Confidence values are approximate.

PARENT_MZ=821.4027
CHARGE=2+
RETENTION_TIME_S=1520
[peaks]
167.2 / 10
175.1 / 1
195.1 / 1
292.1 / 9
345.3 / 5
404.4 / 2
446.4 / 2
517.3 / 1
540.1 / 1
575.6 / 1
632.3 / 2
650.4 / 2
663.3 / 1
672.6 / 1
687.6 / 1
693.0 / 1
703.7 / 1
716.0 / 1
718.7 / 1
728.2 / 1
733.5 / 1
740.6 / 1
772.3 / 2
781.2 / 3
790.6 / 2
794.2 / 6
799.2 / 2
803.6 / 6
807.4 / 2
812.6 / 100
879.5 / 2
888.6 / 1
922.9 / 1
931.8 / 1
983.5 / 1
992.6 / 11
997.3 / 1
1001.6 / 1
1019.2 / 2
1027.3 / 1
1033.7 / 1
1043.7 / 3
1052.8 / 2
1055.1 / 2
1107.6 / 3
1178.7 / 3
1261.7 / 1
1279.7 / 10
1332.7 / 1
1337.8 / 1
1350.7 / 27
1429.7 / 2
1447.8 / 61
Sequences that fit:
#1 H[Carbamidomethyl]PATADGYVAGAAVER | 0.55
#2 [Carbamidomethyl]-HPATADGYVAGAAVER | 0.35
The site of the modification is ambiguous.
Measured neutral mass: 1640.791 Da
What each peak is under the best match: parent-H2O++ = 812.6 | y15 = 1447.8 | y14 = 1350.7 | y10 = 992.6 | y13 = 1279.7 | a1 = 167.2 | b2 = 292.1 | b3-H2O = 345.3 | y12 = 1178.7 | y11 = 1107.6 | b6-H2O = 632.3 | y15-H2O = 1429.7 | y1 = 175.1

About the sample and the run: Recorded for this sample: run type: fraction series; organism: Candidatus Nanohaloarchaeum antarcticus with Halorubrum lacusprofundi (enrichment co-culture); material: cells (whole cell protein extract); extract: SDS-PAGE gel slice, in-gel trypsin digest; fraction: gel slice 95-175 kDa. The proteins had been digested by trypsin. Note that the instrument was Orbitrap Fusion Lumos. Expect fragment mass errors of up to 0.5 m/z.